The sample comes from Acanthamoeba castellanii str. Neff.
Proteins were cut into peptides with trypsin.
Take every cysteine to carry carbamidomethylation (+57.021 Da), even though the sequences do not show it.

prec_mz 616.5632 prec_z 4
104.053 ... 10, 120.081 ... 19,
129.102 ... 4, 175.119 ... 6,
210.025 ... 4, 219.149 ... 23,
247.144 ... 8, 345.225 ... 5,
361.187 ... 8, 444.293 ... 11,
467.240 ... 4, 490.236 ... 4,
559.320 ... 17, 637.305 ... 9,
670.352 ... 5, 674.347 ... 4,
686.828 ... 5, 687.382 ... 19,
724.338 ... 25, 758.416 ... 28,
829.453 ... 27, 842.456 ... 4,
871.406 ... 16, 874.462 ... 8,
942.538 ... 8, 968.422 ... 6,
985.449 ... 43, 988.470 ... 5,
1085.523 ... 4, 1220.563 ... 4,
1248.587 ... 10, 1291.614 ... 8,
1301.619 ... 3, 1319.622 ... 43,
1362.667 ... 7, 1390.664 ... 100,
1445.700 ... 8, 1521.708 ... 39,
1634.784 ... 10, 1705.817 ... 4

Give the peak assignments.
{"b13": 1390.664, "b12": 1319.622, "b14": 1521.708, "y7": 758.416, "y8": 829.453, "y6": 687.382, "y5": 559.320, "y4": 444.293, "b11": 1248.587, "b15": 1634.784, "M immonium": 104.053, "y9": 942.538, "a13": 1362.667, "y1": 175.119, "y3": 345.225, "y6-NH3": 670.352, "b9": 988.470, "b13-H2O++": 686.828, "b16": 1705.817, "b10": 1085.523, "b12-H2O": 1301.619}

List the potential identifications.
VKADRDESSPYAAMLAAQDVAVR, probability 0.99

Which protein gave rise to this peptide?
Small ribosomal subunit protein uS11 (ACA1_291360, L8HKY5), residues 3 to 25.